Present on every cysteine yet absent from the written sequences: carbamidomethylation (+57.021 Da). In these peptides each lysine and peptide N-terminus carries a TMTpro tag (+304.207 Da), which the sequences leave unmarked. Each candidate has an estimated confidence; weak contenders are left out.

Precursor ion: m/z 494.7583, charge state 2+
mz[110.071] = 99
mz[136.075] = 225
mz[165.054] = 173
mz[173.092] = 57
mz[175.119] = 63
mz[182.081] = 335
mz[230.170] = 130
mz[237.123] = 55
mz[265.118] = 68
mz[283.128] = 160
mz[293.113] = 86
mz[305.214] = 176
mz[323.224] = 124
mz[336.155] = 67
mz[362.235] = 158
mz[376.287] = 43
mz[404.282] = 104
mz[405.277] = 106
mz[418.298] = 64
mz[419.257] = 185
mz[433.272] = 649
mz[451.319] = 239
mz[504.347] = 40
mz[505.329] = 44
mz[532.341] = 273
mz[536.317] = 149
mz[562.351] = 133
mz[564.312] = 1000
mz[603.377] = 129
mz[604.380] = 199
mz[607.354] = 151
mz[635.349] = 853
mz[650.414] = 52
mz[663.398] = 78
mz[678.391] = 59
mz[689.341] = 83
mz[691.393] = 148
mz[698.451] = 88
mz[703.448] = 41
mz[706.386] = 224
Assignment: GAMAATY (99%)
Elemental formula: C37[13C]7H70N8[15N]2O13S; Monoisotopic mass: 987.5020 Da; Bonds covered: 6 of 6; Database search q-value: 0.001; Precursor neutral mass: 987.502 Da; Order not shown by the fragments: none
Identified fragments:
immonium Y 136.075
internal AT 173.092
y1 182.081
y2-18 265.118
y2 283.128
cleaved tag 305.214
y3-18 336.155
b1 362.235
a2 405.277
b2 433.272
a3 536.317
b3 564.312
a4 607.354
b4 635.349
a5 678.391
b5 706.386

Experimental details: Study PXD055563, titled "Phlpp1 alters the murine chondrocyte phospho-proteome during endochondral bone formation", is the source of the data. Biological source: Mus musculus. Conditions of this sample: material: chondrocytes; extract: total protein (unenriched); fraction: 12. Proteins were proteolysed with trypsin. The instrument was Orbitrap Fusion Lumos.